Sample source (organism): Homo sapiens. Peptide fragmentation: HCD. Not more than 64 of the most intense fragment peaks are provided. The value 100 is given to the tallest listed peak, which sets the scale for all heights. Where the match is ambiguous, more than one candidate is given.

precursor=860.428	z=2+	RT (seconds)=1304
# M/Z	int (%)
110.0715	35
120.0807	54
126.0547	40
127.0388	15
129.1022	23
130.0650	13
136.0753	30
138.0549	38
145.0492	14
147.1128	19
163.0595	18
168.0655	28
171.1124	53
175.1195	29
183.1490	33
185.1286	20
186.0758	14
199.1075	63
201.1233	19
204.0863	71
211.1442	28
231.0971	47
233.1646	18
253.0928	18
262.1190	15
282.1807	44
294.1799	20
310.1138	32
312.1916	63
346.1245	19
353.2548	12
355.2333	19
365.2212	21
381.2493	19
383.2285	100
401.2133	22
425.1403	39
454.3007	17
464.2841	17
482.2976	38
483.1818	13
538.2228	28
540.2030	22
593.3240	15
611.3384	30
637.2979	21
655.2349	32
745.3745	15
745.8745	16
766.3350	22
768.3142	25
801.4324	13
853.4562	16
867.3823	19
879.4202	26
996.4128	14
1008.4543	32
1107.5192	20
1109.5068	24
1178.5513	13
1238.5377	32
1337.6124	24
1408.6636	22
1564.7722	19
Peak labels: 231.0971 -> y2; 346.1245 -> y3; 483.1818 -> y4; 540.2030 -> y5; 655.2349 -> y6; 768.3142 -> y7; 867.3823 -> y8; 1109.5068 -> y10; 1238.5377 -> y11; 1337.6124 -> y12; 1408.6636 -> y13; 199.1075 -> b2; 312.1916 -> b3; 383.2285 -> b4; 482.2976 -> b5; 611.3384 -> b6; 853.4562 -> b8; 745.3745 -> b14++; 294.1799 -> b3-H2O; 365.2212 -> b4-H2O; 464.2841 -> b5-H2O; 593.3240 -> b6-H2O; 171.1124 -> a2; 355.2333 -> a4; 454.3007 -> a5; 183.1490 -> int PL-CO; 185.1286 -> int LA; 211.1442 -> int PL; 253.0928 -> int HD; 282.1807 -> int PLA; 310.1138 -> int DGH; 381.2493 -> int PLAV; 425.1403 -> int DGHD; 110.0715 -> Imm-H; 745.8745 -> b14++ iso1
Leading candidate: TPLAVELEVLDGHDPD [99%]
PTMs: none; Elemental formula: C75H118N18O28; Calculated monoisotopic mass: 1718.8363 Da; Share of listed intensity explained: 60%; Measured neutral mass: 1718.841 Da